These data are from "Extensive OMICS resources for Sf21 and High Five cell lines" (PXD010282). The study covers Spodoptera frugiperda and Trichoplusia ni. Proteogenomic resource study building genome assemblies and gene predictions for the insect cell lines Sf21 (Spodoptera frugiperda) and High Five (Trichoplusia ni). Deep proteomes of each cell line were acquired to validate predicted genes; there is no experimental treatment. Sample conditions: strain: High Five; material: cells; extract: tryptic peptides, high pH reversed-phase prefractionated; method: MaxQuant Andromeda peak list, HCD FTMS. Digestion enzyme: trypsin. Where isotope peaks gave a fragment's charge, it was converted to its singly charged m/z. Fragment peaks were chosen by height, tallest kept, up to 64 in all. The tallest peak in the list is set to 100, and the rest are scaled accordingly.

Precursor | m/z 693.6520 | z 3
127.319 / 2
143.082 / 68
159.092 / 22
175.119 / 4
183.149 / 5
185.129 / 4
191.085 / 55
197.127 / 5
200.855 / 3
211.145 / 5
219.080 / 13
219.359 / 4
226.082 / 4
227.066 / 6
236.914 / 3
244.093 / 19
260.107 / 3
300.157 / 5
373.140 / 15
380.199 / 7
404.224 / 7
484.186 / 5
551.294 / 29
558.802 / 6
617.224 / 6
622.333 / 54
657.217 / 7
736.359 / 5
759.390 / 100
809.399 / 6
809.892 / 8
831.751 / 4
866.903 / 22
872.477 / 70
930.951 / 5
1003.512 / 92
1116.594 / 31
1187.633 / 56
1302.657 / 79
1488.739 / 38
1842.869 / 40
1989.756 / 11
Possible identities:
1) SMQDEWDALMLHAFTQR - 99%
Chemical formula: C90H135N25O28S2 | Calculated mass: 2077.9350 Da | Explained intensity: 83% | Bond coverage: 14 of 16 | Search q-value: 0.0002 | Neutral mass: 2077.934 Da | Residues the ladder does not order: S1-M2, T15-Q16
Peak labels:
imm. W: 159.092
y1: 175.119
internal AL: 185.129
a2: 191.085
b2: 219.080
internal QD: 244.093
internal MQ: 260.107
internal DAL: 300.157
y6²⁺: 380.199
y3: 404.224
y4: 551.294
y9²⁺: 558.802
y5: 622.333
y12-NH3²⁺: 736.359
y6: 759.390
y13²⁺: 809.399
y14²⁺: 866.903
y7: 872.477
y15²⁺: 930.951
y8: 1003.512
y9: 1116.594
y10: 1187.633
y11: 1302.657
y12: 1488.739
y15-H2O: 1842.869